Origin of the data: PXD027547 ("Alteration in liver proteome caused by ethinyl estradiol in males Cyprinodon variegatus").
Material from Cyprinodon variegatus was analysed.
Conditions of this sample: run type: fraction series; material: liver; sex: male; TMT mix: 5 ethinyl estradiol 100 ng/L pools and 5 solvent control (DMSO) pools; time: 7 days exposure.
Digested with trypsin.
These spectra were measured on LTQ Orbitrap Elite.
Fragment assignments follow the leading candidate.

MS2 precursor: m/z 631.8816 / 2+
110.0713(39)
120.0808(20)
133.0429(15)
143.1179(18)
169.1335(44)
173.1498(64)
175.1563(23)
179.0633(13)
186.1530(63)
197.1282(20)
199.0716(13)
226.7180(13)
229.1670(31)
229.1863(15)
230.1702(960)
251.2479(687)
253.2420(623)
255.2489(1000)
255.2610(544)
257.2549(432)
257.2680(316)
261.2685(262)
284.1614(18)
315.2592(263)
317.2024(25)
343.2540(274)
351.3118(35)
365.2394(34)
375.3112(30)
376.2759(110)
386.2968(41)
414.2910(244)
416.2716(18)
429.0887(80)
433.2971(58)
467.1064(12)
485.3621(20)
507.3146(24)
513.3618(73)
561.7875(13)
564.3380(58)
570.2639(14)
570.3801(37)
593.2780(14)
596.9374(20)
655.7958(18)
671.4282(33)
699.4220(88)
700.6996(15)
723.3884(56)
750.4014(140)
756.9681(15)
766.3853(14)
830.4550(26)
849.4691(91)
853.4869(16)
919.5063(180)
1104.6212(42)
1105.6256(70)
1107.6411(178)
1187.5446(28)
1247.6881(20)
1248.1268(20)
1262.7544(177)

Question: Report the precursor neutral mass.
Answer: 1261.749 Da = 2 × (m/z − 1.00728).

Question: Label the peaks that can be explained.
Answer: intact tag at 230.1702, a1 at 315.2592, b1 at 343.2540, y1 at 376.2759, a2 at 386.2968, b2 at 414.2910, y2-NH3 at 416.2716, y2 at 433.2971, a3 at 485.3621, b3 at 513.3618, y3 at 564.3380, b4 at 570.3801, a5 at 671.4282, b5 at 699.4220, y5 at 750.4014, y6 at 849.4691, prec at 1262.7544

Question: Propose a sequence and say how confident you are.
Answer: [+229.1629]-LAVGEMGK[+229.1629] [confident]

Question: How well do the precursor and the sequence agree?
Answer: The calculated m/z comes out at 631.8808, for an error of +1.3 ppm.